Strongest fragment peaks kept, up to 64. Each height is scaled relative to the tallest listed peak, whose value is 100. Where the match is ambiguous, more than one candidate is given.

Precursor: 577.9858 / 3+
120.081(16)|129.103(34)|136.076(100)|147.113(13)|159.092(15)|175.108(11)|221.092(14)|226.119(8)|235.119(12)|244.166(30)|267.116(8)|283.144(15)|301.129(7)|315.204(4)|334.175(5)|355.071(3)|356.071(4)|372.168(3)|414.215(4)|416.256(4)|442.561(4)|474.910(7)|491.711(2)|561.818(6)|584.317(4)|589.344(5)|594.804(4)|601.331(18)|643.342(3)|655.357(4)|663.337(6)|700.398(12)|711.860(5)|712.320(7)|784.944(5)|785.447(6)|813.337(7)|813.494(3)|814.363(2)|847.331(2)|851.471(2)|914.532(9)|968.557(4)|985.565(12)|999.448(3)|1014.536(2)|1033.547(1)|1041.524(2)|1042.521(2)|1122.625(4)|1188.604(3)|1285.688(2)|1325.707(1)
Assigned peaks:
  147.113 y1 +K
  244.166 y2 +P
  315.204 y3 +A
  416.256 y4 +T
  601.331 y6 +GQ
  700.398 y7 +V
  813.494 y8 +L
  914.532 y9 +T
  985.565 y10 +A
  1122.625 y11 +H
  561.818 y11(2+)
  1285.688 y12 +Y
  643.342 y12(2+)
  784.944 y15(2+) +GLI
  221.092 b2 +YG
  334.175 b3 +L
  129.103 y1-H2O
  968.557 y10-NH3
  1014.536 b9-H2O
  301.129 YH internal
  372.168 YHA internal
  414.215 IYH internal
  136.076 immonium Y
  785.447 y15(2+) M+1
Possible peptides:
  YGLIYHATLVGQTAPK (very strong, 99%)
Formula: C81H126N20O22
Theoretical neutral mass: 1730.9356 Da
Share of listed intensity explained: 65%
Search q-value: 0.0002
Source protein: Nucleolar protein 5, putative (PF3D7_1008800, Q8IJV7)
Observed mass: 1730.936 Da

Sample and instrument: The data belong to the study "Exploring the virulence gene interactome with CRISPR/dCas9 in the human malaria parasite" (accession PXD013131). The sample analysed here came from Plasmodium falciparum 3D7. Peptides were generated by digestion with trypsin. For these measurements the instrument was Q Exactive HF-X and fragmentation was done by HCD.